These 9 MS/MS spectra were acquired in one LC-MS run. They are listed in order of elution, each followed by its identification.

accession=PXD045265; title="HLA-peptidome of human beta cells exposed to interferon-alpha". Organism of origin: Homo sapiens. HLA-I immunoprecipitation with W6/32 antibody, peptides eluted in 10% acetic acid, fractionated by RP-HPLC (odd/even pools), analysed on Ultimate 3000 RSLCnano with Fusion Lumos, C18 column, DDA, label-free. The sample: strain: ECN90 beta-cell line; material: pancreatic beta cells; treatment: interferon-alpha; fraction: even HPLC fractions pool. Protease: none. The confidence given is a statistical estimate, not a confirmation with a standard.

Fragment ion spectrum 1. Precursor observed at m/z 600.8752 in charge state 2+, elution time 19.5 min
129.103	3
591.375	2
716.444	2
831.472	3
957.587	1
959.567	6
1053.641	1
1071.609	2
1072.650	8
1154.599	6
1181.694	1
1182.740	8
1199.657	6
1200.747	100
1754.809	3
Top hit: KLKDTKSRPK, 0.90
Monoisotopic mass: 1199.7350 Da; Precursor error: +0.7 ppm; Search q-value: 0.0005; Residues the ladder does not order: T5-R8, P9-K10
Peaks accounted for: 129.103 -> y1-H2O | 716.444 -> y6 | 831.472 -> y7 | 957.587 -> b8 | 959.567 -> y8 | 1072.650 -> y9 | 1200.747 -> prec

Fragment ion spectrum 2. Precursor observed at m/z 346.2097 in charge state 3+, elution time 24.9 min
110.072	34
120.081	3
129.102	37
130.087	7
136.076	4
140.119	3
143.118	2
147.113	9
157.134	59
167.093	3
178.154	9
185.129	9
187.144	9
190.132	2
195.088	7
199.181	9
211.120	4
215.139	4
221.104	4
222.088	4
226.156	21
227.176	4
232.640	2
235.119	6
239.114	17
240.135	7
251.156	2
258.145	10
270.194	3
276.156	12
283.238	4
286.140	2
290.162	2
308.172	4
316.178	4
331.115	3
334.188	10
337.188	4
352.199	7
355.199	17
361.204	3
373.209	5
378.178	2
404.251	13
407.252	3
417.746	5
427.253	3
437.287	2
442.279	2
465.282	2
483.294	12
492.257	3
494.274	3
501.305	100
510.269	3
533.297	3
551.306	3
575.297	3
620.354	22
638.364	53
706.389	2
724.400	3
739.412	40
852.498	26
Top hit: ALLTHPKEK, 0.99
Monoisotopic mass: 1035.6077 Da; Precursor error: -0.4 ppm; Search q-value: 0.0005; Residues the ladder does not order: none
Peaks accounted for: 110.072 -> H immonium | 129.102 -> y1-H2O | 130.087 -> y1-NH3 | 147.113 -> y1 | 157.134 -> a2 | 185.129 -> b2 | 187.144 -> internal LT-CO | 199.181 -> internal LL-CO | 211.120 -> internal TH-CO | 215.139 -> internal LT | 221.104 -> internal TH-H2O | 226.156 -> internal PK | 227.176 -> internal LL | 235.119 -> internal HP | 239.114 -> internal TH | 251.156 -> y4^2 | 258.145 -> y2-H2O | 276.156 -> y2 | 334.188 -> internal LTH-H2O | 337.188 -> internal PKE-H2O | 352.199 -> internal LTH | 355.199 -> internal PKE | 361.204 -> y6-H2O^2 | 404.251 -> y3 | 417.746 -> y7-H2O^2 | 465.282 -> internal LLTH | 483.294 -> y8^2 | 492.257 -> internal HPKE | 501.305 -> y4 | 620.354 -> y5-H2O | 638.364 -> y5 | 739.412 -> y6 | 852.498 -> y7

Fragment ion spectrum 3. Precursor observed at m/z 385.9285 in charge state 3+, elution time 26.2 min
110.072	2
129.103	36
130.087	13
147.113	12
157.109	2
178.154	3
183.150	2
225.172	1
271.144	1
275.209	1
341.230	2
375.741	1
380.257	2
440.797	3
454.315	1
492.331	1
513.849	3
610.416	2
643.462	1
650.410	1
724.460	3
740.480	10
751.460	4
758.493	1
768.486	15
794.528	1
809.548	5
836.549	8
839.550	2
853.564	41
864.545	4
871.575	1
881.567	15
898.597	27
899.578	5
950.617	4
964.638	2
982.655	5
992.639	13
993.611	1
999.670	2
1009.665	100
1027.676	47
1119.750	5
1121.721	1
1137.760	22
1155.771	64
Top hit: RIAIRGTIKK, 0.99
Monoisotopic mass: 1154.7612 Da; Precursor error: +2.2 ppm; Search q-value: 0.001; Residues the ladder does not order: I2-A3, G6-T7
Peaks accounted for: 129.103 -> y1-H2O | 130.087 -> y1-NH3 | 147.113 -> y1 | 275.209 -> y2 | 341.230 -> b3 | 375.741 -> b7-H2O^2 | 380.257 -> prec-NH3^3 | 454.315 -> b4 | 610.416 -> b5 | 650.410 -> b6-NH3 | 751.460 -> b7-NH3 | 768.486 -> b7 | 864.545 -> b8-NH3 | 881.567 -> b8 | 992.639 -> b9-NH3 | 999.670 -> y9 | 1009.665 -> b9 | 1155.771 -> prec

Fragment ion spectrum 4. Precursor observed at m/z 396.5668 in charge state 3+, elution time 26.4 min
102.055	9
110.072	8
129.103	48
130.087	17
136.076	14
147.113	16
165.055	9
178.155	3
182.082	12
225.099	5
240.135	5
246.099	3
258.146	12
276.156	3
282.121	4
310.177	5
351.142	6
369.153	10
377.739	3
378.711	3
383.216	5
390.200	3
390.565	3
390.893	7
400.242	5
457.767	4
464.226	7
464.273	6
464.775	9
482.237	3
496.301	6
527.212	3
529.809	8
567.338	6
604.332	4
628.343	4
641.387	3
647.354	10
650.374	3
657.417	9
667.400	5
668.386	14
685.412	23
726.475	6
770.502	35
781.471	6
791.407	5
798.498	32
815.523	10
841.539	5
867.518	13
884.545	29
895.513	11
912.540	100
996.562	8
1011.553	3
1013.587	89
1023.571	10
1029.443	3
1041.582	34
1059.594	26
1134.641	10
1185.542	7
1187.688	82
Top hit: RSRLATLNEK, 0.99
Monoisotopic mass: 1186.6782 Da; Precursor error: +0.3 ppm; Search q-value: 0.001; Residues the ladder does not order: R1-R3, L4-A5
Peaks accounted for: 102.055 -> E immonium | 129.103 -> y1-H2O | 130.087 -> y1-NH3 | 147.113 -> y1 | 258.146 -> y2-H2O | 276.156 -> y2 | 383.216 -> b3-NH3 | 390.200 -> y3 | 390.565 -> prec-H2O^3 | 390.893 -> prec-NH3^3 | 400.242 -> b3 | 496.301 -> b4-NH3 | 567.338 -> b5-NH3 | 604.332 -> y5 | 657.417 -> a6 | 667.400 -> b6-H2O | 668.386 -> b6-NH3 | 685.412 -> b6 | 770.502 -> a7 | 781.471 -> b7-NH3 | 798.498 -> b7 | 884.545 -> a8 | 895.513 -> b8-NH3 | 912.540 -> b8 | 1013.587 -> a9 | 1023.571 -> b9-H2O | 1041.582 -> b9 | 1187.688 -> prec

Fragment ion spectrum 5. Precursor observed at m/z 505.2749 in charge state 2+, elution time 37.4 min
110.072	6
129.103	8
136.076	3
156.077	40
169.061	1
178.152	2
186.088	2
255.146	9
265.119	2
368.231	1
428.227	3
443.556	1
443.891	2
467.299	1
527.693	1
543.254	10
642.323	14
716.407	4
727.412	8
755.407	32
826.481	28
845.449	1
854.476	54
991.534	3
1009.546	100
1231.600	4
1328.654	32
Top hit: RVGDDVLVH, 0.99
Monoisotopic mass: 1008.5352 Da; Precursor error: +0.0 ppm; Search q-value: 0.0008; Residues the ladder does not order: R1-D4
Peaks accounted for: 110.072 -> H immonium | 156.077 -> y1 | 255.146 -> y2 | 368.231 -> y3 | 428.227 -> b4 | 467.299 -> y4 | 543.254 -> b5 | 642.323 -> b6 | 727.412 -> a7 | 755.407 -> b7 | 826.481 -> a8 | 854.476 -> b8 | 1009.546 -> prec

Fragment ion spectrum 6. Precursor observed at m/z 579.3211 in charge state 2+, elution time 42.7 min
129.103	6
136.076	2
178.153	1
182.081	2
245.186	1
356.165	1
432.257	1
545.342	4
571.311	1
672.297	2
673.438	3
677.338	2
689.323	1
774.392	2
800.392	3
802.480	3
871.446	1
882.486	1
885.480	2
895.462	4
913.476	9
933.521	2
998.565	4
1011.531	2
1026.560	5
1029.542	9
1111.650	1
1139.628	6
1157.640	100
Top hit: [Gln->pyro-Glu]-QLMEKLREK, 0.90
Monoisotopic mass: 1156.6274 Da; Precursor error: +0.2 ppm; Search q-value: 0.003; Residues the ladder does not order: Q1-L2
Peaks accounted for: 129.103 -> y1-H2O | 356.165 -> b3 | 432.257 -> y3 | 545.342 -> y4 | 673.438 -> y5 | 802.480 -> y6 | 882.486 -> b7 | 933.521 -> y7 | 1011.531 -> b8 | 1157.640 -> prec

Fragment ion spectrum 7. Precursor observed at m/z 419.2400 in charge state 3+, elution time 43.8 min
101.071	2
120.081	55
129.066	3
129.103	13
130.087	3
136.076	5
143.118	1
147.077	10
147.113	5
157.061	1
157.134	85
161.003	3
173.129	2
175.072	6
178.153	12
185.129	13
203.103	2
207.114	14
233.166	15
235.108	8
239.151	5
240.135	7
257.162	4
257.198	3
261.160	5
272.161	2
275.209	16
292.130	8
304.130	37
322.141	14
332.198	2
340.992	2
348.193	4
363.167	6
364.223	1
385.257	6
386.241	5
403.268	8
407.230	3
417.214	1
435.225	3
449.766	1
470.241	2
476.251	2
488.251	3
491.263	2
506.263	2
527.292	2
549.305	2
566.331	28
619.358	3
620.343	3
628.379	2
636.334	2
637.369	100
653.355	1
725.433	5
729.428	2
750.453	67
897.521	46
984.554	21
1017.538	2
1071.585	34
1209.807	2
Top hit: AISSFIAYQKK, 0.99
Monoisotopic mass: 1254.6972 Da; Precursor error: +0.8 ppm; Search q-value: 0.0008; Residues the ladder does not order: A1-I2
Peaks accounted for: 101.071 -> Q immonium | 120.081 -> F immonium | 129.103 -> y1-H2O | 130.087 -> y1-NH3 | 136.076 -> Y immonium | 147.077 -> internal SS-CO | 147.113 -> y1 | 157.061 -> internal SS-H2O | 157.134 -> a2 | 175.072 -> internal SS | 185.129 -> b2 | 207.114 -> internal SF-CO | 233.166 -> internal FI-CO | 235.108 -> internal SF | 257.162 -> internal QK | 257.198 -> y2-H2O | 261.160 -> internal FI | 272.161 -> b3 | 275.209 -> y2 | 292.130 -> internal YQ | 304.130 -> internal SSF-H2O | 322.141 -> internal SSF | 332.198 -> internal FIA | 348.193 -> internal SFI | 363.167 -> internal AYQ | 385.257 -> y3-H2O | 386.241 -> y3-NH3 | 403.268 -> y3 | 435.225 -> internal ISSF | 476.251 -> internal IAYQ | 488.251 -> b5-H2O | 491.263 -> internal AYQK | 506.263 -> b5 | 527.292 -> y9-H2O^2 | 549.305 -> y4-NH3 | 566.331 -> y4 | 620.343 -> y5-NH3 | 637.369 -> y5 | 750.453 -> y6 | 897.521 -> y7 | 984.554 -> y8 | 1071.585 -> y9

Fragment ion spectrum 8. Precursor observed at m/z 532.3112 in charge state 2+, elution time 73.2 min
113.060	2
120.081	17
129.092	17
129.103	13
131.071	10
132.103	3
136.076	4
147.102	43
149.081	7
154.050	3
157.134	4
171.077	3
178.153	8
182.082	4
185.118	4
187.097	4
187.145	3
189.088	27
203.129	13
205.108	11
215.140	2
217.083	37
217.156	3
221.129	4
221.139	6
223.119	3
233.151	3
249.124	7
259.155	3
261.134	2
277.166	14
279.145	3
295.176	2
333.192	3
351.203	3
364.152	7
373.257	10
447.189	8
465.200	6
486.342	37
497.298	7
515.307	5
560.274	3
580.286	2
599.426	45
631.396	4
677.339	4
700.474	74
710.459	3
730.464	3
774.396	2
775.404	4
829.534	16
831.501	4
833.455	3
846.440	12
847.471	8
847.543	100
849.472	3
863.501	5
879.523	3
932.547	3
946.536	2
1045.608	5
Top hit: SEFTILRVV, 0.99
Monoisotopic mass: 1062.6073 Da; Precursor error: +0.5 ppm; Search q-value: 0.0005; Residues the ladder does not order: S1-E2
Peaks accounted for: 120.081 -> F immonium | 187.145 -> internal TI-CO | 189.088 -> a2 | 215.140 -> internal TI | 217.083 -> b2 | 217.156 -> y2 | 221.129 -> internal FT-CO | 249.124 -> internal FT | 364.152 -> b3 | 373.257 -> y3 | 447.189 -> b4-H2O | 465.200 -> b4 | 486.342 -> y4 | 560.274 -> b5-H2O | 599.426 -> y5 | 700.474 -> y6 | 829.534 -> y7-H2O | 847.471 -> b7 | 847.543 -> y7 | 946.536 -> b8

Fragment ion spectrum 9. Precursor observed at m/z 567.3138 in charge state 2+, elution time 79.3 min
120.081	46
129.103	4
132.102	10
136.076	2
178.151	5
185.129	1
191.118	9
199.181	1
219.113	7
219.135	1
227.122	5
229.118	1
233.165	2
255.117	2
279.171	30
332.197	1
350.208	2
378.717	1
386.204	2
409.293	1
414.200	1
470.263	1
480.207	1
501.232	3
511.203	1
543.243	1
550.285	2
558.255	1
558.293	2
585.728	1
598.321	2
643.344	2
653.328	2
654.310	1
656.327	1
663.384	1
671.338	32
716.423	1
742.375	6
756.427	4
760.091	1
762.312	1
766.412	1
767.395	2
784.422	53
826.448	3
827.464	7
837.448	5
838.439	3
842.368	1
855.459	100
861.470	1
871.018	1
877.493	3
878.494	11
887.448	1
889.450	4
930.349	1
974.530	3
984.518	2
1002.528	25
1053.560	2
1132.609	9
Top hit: KEQDGLIAFL, 0.99
Monoisotopic mass: 1132.6128 Da; Precursor error: +0.2 ppm; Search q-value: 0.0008; Residues the ladder does not order: K1-Q3
Peaks accounted for: 120.081 -> F immonium | 132.102 -> y1 | 185.129 -> internal IA | 191.118 -> internal AF-CO | 219.113 -> internal AF | 279.171 -> y2 | 332.197 -> y3-H2O | 350.208 -> y3 | 386.204 -> b3 | 414.200 -> internal QDGL | 501.232 -> b4 | 558.255 -> b5 | 643.344 -> a6 | 653.328 -> b6-H2O | 654.310 -> b6-NH3 | 671.338 -> b6 | 756.427 -> a7 | 766.412 -> b7-H2O | 767.395 -> b7-NH3 | 784.422 -> b7 | 827.464 -> a8 | 837.448 -> b8-H2O | 838.439 -> b8-NH3 | 855.459 -> b8 | 974.530 -> a9 | 984.518 -> b9-H2O | 1002.528 -> b9